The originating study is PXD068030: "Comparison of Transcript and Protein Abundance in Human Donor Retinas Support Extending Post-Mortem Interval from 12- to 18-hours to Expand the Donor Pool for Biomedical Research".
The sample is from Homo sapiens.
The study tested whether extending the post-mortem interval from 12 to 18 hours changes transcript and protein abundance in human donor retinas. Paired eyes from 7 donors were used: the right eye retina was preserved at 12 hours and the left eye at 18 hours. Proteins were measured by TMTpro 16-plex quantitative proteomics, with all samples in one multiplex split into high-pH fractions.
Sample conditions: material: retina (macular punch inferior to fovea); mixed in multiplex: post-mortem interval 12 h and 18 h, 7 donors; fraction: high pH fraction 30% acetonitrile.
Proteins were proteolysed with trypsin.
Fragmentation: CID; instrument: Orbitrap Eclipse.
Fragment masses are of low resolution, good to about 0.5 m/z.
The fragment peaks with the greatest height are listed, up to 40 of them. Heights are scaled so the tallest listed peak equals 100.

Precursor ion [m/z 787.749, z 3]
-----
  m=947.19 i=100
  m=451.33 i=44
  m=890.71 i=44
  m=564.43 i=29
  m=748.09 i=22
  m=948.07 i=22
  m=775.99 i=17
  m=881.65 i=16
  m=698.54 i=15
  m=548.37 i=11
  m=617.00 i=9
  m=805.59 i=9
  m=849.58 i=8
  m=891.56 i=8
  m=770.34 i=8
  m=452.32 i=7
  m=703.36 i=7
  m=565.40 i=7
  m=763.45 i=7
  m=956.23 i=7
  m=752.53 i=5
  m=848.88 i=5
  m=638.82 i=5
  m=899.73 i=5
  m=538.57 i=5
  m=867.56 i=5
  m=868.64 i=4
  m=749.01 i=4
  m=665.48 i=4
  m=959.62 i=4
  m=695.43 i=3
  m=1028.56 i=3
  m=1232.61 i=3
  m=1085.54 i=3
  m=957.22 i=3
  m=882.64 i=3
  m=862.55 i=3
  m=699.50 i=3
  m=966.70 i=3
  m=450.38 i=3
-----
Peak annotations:
  451.33 y1
  452.32 y1 13C
  564.43 y2
  617.00 b7(2+)
  638.82 y8(2+)
  665.48 y3
  698.54 b8(2+)
  748.09 b9(2+)
  752.53 y4
  805.59 b10(2+)
  848.88 b11(2+)
  867.56 y5
  890.71 b12-H2O(2+)
  899.73 b12(2+)
  947.19 b13-H2O(2+) or y13(2+)
  956.23 b13(2+)
  966.70 y6
  1085.54 b6
  1232.61 b7
Call: (tmtpro)-YTDC(cam)LQFYVN(deam)STLK(tmtpro) (prob. 99%)
Mods: a TMTpro tag on the N-terminus, carbamidomethylation on C4, deamidation on N10 and a TMTpro tag on K14
Theoretical neutral mass: 2360.2219 Da
Cleavages seen: 8 of 13
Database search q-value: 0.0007
Source protein: Reticulon-1 (RTN1, Q16799)
Taxon: Homo sapiens
Measured neutral mass: 2360.225 Da
Order not fixed by the main ion series: Y1-Q6